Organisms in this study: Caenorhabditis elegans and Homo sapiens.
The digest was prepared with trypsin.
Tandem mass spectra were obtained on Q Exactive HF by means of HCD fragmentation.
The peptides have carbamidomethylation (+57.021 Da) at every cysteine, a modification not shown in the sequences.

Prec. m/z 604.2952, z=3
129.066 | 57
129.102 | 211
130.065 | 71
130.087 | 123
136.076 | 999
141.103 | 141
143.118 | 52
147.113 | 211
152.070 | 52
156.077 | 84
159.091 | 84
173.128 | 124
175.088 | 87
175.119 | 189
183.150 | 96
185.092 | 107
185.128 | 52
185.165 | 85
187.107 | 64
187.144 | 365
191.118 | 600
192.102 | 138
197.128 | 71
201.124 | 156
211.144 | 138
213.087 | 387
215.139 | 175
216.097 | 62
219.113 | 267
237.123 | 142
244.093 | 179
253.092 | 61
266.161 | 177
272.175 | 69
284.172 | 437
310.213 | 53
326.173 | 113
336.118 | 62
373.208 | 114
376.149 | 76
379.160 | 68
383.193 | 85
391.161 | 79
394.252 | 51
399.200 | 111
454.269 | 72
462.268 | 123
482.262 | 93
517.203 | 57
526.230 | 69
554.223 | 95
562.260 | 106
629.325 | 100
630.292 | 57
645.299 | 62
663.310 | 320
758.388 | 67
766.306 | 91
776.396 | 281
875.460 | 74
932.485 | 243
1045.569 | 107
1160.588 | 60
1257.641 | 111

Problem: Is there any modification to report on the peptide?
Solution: No modification to report.

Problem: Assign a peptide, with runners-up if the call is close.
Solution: FAGDYPDLGVITYDHK [firm, 99%]

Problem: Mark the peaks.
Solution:
129.07: internal AG
129.10: y1-18
130.09: y1-17
136.08: Imm-Y
147.11: y1
185.09: internal PD-28
187.14: internal IT-28
191.12: a2
197.13: internal IT-18
213.09: internal PD
215.14: internal IT
219.11: b2
244.09: internal AGD
253.09: internal DH
266.16: y2-18
284.17: y2
326.17: internal PDL
336.12: internal GDY
376.15: internal DYP
383.19: internal PDLG
391.16: b4
399.20: y3
482.26: internal PDLGV
517.20: internal TYDH
526.23: a5
554.22: b5
562.26: y4
629.33: y11^2
645.30: y5-18
663.31: y5
758.39: y6-18
766.31: b7
776.40: y6
875.46: y7
932.49: y8
1045.57: y9
1160.59: y10
1257.64: y11